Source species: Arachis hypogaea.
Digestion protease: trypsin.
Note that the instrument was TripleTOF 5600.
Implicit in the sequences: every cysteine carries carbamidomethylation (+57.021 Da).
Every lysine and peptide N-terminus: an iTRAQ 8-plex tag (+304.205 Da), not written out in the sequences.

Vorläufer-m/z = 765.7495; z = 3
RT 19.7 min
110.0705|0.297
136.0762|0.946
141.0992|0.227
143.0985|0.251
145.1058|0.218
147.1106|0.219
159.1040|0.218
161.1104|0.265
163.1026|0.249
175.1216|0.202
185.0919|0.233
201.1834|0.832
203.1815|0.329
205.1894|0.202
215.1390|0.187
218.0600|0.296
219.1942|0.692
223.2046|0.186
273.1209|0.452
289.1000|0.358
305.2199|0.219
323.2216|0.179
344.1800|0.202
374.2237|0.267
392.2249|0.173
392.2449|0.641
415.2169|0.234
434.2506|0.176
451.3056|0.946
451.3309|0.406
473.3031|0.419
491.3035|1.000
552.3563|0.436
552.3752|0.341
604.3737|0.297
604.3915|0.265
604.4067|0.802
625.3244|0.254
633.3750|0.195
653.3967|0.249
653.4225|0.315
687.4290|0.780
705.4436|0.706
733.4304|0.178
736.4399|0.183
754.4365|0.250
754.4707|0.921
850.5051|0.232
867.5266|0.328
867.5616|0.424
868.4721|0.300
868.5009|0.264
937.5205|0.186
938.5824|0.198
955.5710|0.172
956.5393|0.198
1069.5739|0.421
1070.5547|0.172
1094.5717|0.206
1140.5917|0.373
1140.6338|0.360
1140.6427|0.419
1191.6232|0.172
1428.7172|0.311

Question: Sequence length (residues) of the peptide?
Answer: It has 16 residues.

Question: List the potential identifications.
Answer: SVLTYSNACGAITTTK (high, 99%)

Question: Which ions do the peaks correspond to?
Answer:
mz,ion
136.0762,imm. Y
273.1209,int. SNA
392.2449,b1
473.3031,b2-H2O
491.3035,b2
552.3752,y2
604.3915,b3
653.4225,y3
687.4290,b4-H2O
705.4436,b4
736.4399,y4-H2O
754.4707,y4
850.5051,b5-H2O
867.5616,y5
868.5009,b5
937.5205,b6-H2O
938.5824,y6
1069.5739,b7
1140.6338,b8
1428.7172,b11

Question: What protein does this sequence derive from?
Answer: fructokinase (Ahy_B08g094306, A0A444Y8R8), residues 295 to 310; the same sequence is also encoded elsewhere (other genes: 1).

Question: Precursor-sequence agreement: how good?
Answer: Error -5.9 ppm vs. calculated m/z 765.7540.